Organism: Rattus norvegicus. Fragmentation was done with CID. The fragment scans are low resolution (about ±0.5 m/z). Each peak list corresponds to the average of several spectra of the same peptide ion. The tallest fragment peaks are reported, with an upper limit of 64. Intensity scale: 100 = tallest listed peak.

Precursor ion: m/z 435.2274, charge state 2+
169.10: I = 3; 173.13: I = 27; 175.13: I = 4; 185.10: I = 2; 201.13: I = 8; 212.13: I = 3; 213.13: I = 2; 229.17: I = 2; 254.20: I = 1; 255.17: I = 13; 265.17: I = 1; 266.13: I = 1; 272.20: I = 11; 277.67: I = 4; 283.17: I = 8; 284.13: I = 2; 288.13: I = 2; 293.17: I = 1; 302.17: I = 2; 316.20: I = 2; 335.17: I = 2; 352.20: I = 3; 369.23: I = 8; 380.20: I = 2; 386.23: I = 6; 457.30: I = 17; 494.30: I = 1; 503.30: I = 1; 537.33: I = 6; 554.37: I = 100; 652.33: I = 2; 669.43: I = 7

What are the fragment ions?
175.13 = y1 +R, 272.20 = y2 +P, 386.23 = y3 +N, 457.30 = y4 +A, 554.37 = y5 +P, 277.67 = y5^2, 669.43 = y6 +D, 201.13 = b2 +SL, 316.20 = b3 +D, 255.17 = y2-17, 369.23 = y3-17, 537.33 = y5-17, 652.33 = y6-17, 173.13 = a2

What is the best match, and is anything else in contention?
* SLDPANPR (confidence 99%)

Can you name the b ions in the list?
b2 and b3.

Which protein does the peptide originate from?
Cytochrome P450 2C23 (Cyp2c23, P24470), residues 258 to 265.

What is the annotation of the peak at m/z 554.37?
The annotation at m/z 554.37 is y5, which stands for the last 5 residues (PANPR), charge 1+.

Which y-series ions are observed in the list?
y1, y2, y3, y4, y5 and y6.